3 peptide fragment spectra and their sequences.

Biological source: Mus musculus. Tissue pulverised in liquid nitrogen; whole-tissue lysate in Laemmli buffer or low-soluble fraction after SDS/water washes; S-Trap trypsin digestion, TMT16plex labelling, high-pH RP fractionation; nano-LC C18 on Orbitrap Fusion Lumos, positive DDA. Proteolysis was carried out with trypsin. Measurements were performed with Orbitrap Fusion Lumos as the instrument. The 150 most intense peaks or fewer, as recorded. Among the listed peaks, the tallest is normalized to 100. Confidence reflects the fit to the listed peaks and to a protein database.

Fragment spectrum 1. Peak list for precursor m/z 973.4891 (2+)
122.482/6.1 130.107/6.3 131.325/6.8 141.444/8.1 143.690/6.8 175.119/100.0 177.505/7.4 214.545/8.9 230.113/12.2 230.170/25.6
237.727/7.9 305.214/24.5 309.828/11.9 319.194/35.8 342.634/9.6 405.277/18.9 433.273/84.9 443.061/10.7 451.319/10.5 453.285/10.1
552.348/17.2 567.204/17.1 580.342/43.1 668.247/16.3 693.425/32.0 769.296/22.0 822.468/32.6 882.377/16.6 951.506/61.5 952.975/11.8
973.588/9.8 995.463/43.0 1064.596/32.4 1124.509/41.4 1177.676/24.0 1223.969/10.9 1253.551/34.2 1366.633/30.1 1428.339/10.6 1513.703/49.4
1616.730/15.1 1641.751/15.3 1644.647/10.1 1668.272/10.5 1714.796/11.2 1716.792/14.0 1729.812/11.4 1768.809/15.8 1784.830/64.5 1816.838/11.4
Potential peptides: {"[+304.2071]-QFLEELLTTQC[+45.9877]DR": "strong, 90%"}
Fragment assignments: 175.119 y1, 230.113 int(TQ), 305.214 tag ion, 405.277 a1, 433.273 b1, 552.348 a2, 567.204 y4, 580.342 b2, 668.247 y5, 693.425 b3, 769.296 y6, 822.468 b4, 882.377 y7, 951.506 b5, 995.463 y8, 1064.596 b6, 1124.509 y9, 1177.676 b7, 1253.551 y10, 1366.633 y11, 1513.703 y12

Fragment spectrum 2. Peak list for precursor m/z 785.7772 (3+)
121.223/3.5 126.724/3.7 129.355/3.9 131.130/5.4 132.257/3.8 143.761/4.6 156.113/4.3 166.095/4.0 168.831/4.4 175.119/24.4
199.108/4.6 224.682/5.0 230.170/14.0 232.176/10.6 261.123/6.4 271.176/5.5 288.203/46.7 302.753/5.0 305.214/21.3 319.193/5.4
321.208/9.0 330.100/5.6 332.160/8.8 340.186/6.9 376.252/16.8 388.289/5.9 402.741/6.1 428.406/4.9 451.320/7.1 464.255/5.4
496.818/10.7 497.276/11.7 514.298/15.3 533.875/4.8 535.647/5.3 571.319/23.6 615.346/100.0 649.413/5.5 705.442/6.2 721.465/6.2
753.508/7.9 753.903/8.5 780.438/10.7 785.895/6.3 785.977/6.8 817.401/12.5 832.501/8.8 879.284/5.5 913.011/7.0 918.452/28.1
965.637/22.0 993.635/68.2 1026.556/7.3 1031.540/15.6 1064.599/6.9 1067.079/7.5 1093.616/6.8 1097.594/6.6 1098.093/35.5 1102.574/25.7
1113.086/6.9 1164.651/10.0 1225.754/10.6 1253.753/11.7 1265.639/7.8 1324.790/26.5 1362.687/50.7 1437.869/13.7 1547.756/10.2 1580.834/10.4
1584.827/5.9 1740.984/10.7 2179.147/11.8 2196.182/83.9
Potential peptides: {"[+304.2071]-AK[+304.2071]GQPYAITSDTPELR": "very strong, 99%"}
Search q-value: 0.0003
Fragment assignments: 175.119 y1, 199.108 int(TP), 261.123 int(PY), 271.176 y2-NH3, 288.203 y2, 305.214 tag ion, 332.160 int(PYA), 340.186 int(PEL), 376.252 b1, 497.276 y4-NH3, 514.298 y4, 615.346 y5, 817.401 y7, 913.011 b12-NH3²⁺, 918.452 y8, 965.637 a4, 993.635 b4, 1031.540 y9, 1102.574 y10, 1225.754 a6, 1253.753 b6, 1265.639 y11, 1324.790 b7, 1362.687 y12, 1437.869 b8, 1547.756 y14, 1740.984 b11

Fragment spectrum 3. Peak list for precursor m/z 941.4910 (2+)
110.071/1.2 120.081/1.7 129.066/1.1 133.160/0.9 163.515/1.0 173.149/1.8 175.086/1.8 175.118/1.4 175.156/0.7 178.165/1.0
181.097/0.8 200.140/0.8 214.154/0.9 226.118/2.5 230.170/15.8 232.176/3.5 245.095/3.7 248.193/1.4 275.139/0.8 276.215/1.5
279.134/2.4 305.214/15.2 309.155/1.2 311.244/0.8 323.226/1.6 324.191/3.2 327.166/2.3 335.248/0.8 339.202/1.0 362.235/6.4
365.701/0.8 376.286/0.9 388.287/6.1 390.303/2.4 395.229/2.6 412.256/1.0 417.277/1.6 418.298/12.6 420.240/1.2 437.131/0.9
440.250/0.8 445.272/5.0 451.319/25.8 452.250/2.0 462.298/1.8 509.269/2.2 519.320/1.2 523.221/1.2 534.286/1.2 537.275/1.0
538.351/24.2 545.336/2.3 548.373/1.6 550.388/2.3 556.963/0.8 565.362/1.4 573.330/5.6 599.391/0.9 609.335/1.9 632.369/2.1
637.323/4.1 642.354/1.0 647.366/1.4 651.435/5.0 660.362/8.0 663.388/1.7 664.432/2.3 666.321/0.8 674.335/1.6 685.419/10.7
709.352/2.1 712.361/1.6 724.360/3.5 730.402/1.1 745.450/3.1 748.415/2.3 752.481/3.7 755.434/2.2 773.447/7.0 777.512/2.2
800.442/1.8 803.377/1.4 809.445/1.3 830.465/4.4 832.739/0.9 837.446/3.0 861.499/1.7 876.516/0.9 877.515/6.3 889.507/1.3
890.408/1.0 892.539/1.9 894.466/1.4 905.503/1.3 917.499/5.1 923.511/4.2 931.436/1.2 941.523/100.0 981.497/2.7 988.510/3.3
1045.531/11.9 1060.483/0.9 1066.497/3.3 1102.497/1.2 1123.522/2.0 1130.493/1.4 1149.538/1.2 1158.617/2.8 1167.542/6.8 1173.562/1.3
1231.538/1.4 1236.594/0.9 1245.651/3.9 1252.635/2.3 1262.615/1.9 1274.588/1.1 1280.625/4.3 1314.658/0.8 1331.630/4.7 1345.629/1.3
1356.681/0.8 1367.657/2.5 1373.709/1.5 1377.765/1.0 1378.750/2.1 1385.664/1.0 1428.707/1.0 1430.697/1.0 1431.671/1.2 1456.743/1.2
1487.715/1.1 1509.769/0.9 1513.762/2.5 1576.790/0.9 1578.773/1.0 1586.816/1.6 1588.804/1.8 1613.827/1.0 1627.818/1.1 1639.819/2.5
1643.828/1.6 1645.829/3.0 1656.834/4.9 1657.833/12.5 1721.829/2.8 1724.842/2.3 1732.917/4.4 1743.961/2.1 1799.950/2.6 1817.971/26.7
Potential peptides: {"[+304.2071]-GM[+15.9949]QSLGSC[+45.9877]TISK[+304.2071]": "strong, 90%"}
Fragment assignments: 305.214 tag ion, 362.235 b1, 445.272 b2-CH4SO, 451.319 y1, 509.269 b2, 538.351 y2, 573.330 b3-CH4SO, 609.335 a3, 637.323 b3, 651.435 y3, 660.362 b4-CH4SO, 724.360 b4, 752.481 y4, 773.447 b5-CH4SO, 809.445 a5, 830.465 b6-CH4SO, 837.446 b5, 894.466 b6, 917.499 b7-CH4SO, 981.497 b7, 988.510 y6, 1045.531 y7, 1066.497 b8-CH4SO, 1102.497 a8, 1130.493 b8, 1158.617 y8, 1167.542 b9-CH4SO, 1231.538 b9, 1245.651 y9, 1280.625 b10-CH4SO, 1356.681 y10-NH3, 1367.657 b11-CH4SO, 1373.709 y10, 1456.743 y11-CH4SO